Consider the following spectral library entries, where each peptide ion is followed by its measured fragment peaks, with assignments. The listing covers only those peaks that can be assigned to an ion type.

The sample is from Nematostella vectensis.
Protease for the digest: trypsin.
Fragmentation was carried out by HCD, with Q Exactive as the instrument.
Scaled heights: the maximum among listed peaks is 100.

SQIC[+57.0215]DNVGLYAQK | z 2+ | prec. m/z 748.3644
* 216.098 : 100 "b2"
* 679.376 : 24 "y6"
* 1167.543 : 21 "y10"
* 129.102 : 21 "y1-H2O"
* 147.113 : 19 "y1"
* 509.272 : 15 "y4"
* 1007.525 : 15 "y9"
* 346.209 : 14 "y3"
* 329.182 : 12 "b3"
* 1280.633 : 11 "y11"
* 199.071 : 10 "b2-NH3"
* 130.086 : 9 "y1-NH3"
* 136.076 : 9 "imm(Y)"
* 739.361 : 7 "precursor-H2O²⁺"
Reliability: very strong

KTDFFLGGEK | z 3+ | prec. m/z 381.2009
* 86.097 : 100 "imm(L/I)"
* 120.081 : 45 "imm(F)"
* 84.081 : 21 "imm(K-NH3)"
* 390.198 : 16 "y4"
* 147.113 : 15 "y1"
* 129.102 : 14 "y1-H2O"
* 130.086 : 9 "y1-NH3"
* 492.245 : 5 "b4"
* 503.283 : 5 "y5"
* 84.045 : 4 "imm(E-H2O)"
* 102.055 : 4 "imm(E)"
* 639.313 : 3 "b5"
* 333.176 : 3 "y3"
* 474.233 : 2 "b4-H2O"
* 258.145 : 2 "y2-H2O"
Reliability: very strong

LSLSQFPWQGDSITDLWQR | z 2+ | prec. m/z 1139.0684
* 1601.770 : 100 "y13"
* 1190.577 : 35 "y10"
* 602.343 : 19 "y4"
* 1018.533 : 17 "y8"
* 1748.834 : 14 "y14"
* 175.119 : 12 "y1"
* 818.411 : 12 "y6"
* 801.386 : 12 "y13²⁺"
* 1318.644 : 12 "y11"
* 489.256 : 11 "y3"
* 216.099 : 10 "internal-SQ"
* 1504.718 : 9 "y12"
* 159.092 : 9 "imm(W)"
* 363.167 : 9 "internal-SQF"
* 874.921 : 8 "y14²⁺"
* 658.353 : 8 "b6-H2O"
* 676.370 : 8 "b6"
* 303.176 : 7 "y2"
* 201.123 : 7 "b2"
* 329.182 : 7 "internal-LSQ"
* 296.197 : 6 "b3-H2O"
* 412.199 : 6 "internal-PWQ"
* 529.300 : 6 "b5"
* 1133.556 : 5 "y9"
* 1585.764 : 5 "y13-NH3 isotope"
* 717.366 : 5 "y5"
* 1130.560 : 5 "precursor-NH3²⁺"
* 284.139 : 5 "internal-PW"
* 173.129 : 5 "a2"
* 1584.757 : 5 "y13-NH3"
* 383.228 : 3 "b4-H2O"
* 416.212 : 3 "internal-SLSQ"
* 584.244 : 3 "internal-PWQGD"
* 476.250 : 3 "internal-LSQF"
Reliability: very strong

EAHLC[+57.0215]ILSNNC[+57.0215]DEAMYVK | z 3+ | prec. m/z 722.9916
* 855.389 : 100 "y7"
* 837.427 : 92 "b7"
* 409.244 : 85 "y3"
* 246.181 : 68 "y2"
* 740.364 : 66 "y6"
* 338.146 : 53 "b3"
* 1015.421 : 53 "y8"
* 540.285 : 53 "y4"
* 451.230 : 45 "b4"
* 706.335 : 40 "b6-H2O"
* 593.249 : 33 "b5-H2O"
* 906.450 : 30 "b8-H2O"
* 202.082 : 26 "internal-SN"
* 1129.459 : 26 "y9"
* 320.135 : 25 "b3-H2O"
* 1313.520 : 23 "y11-NH3"
* 924.459 : 21 "b8"
* 316.116 : 21 "internal-DEA"
* 819.418 : 21 "b7-H2O"
* 433.217 : 16 "b4-H2O"
* 229.095 : 16 "internal-NN"
* 576.779 : 14 "b10²⁺"
* 1038.504 : 14 "b9"
* 809.439 : 14 "a7"
* 508.215 : 13 "y8²⁺"
* 447.154 : 13 "internal-DEAM"
* 1243.508 : 13 "y10"
* 295.111 : 13 "internal-MY"
* 306.133 : 12 "b5²⁺"
* 1226.482 : 12 "y10-NH3"
* 366.148 : 12 "internal-AMY"
* 1152.551 : 12 "b10"
* 275.081 : 12 "internal-NC[+57.0215]"
Reliability: very strong